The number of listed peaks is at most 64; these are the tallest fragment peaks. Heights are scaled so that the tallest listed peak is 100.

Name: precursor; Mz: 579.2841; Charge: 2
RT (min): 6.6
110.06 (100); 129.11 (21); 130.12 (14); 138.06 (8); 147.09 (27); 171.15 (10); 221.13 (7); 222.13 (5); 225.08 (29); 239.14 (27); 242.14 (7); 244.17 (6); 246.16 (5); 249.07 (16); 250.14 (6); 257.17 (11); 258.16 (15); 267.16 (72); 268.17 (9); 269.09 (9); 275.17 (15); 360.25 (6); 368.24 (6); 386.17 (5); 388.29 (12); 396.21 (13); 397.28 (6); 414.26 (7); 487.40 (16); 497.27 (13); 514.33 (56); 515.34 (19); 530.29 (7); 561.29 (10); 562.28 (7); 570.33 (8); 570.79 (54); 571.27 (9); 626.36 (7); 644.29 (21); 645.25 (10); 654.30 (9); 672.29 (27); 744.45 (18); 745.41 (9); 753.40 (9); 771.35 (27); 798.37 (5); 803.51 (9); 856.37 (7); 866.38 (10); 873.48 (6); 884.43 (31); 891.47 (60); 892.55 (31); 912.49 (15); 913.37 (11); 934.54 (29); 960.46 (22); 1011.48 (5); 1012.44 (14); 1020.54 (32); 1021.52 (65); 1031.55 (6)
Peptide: HEFTEPGNVK, very strong
Molecular formula: C51H76N14O17
Calculated mass: 1156.5513 Da
Bond coverage: 7 of 9
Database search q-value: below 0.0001
Protein's organism: Nitrosopumilus maritimus
Order taken from the database: T4-E5, P6-G7
Marked peaks:
110.06 (100) = ?; 129.11 (21) = y1-H2O; 130.12 (14) = ?; 138.06 (8) = ?; 147.09 (27) = y1; 171.15 (10) = ?; 221.13 (7) = ?; 222.13 (5) = ?; 225.08 (29) = ?; 239.14 (27) = a2; 242.14 (7) = ?; 244.17 (6) = ?; 246.16 (5) = y2; 249.07 (16) = b2-H2O; 250.14 (6) = ?; 257.17 (11) = ?; 258.16 (15) = ?; 267.16 (72) = b2; 268.17 (9) = ?; 269.09 (9) = ?; 275.17 (15) = ?; 360.25 (6) = y3; 368.24 (6) = ?; 386.17 (5) = a3; 388.29 (12) = ?; 396.21 (13) = b3-H2O; 397.28 (6) = ?; 414.26 (7) = b3; 487.40 (16) = ?; 497.27 (13) = b4-H2O or y5-NH3; 514.33 (56) = y5; 515.34 (19) = ?; 530.29 (7) = ?; 561.29 (10) = ?; 562.28 (7) = ?; 570.33 (8) = precursor-H2O(2+); 570.79 (54) = ?; 571.27 (9) = ?; 626.36 (7) = ?; 644.29 (21) = b5; 645.25 (10) = b5 iso1; 654.30 (9) = ?; 672.29 (27) = ?; 744.45 (18) = y7; 745.41 (9) = y7 iso1; 753.40 (9) = ?; 771.35 (27) = ?; 798.37 (5) = b7; 803.51 (9) = ?; 856.37 (7) = ?; 866.38 (10) = ?; 873.48 (6) = y8-H2O; 884.43 (31) = ?; 891.47 (60) = y8; 892.55 (31) = y8 iso1; 912.49 (15) = b8; 913.37 (11) = b8 iso1; 934.54 (29) = ?; 960.46 (22) = ?; 1011.48 (5) = b9; 1012.44 (14) = ?; 1020.54 (32) = y9; 1021.52 (65) = ?; 1031.55 (6) = ?

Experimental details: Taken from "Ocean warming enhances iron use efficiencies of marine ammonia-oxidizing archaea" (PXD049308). Organism(s): Nitrosopumilus maritimus SCM1. Mid-exponential cells; proteins extracted by modified bead-beating method, trypsin digested; LC-MS/MS on Dionex nanoLC coupled to Thermo Orbitrap Fusion. The sample: strain: SCM1; material: whole cells; medium: trace metal clean medium with 1 mM ammonia. Digestion: trypsin. Instrument of acquisition: Orbitrap Fusion. Fragment m/z values are accurate only to about 0.5.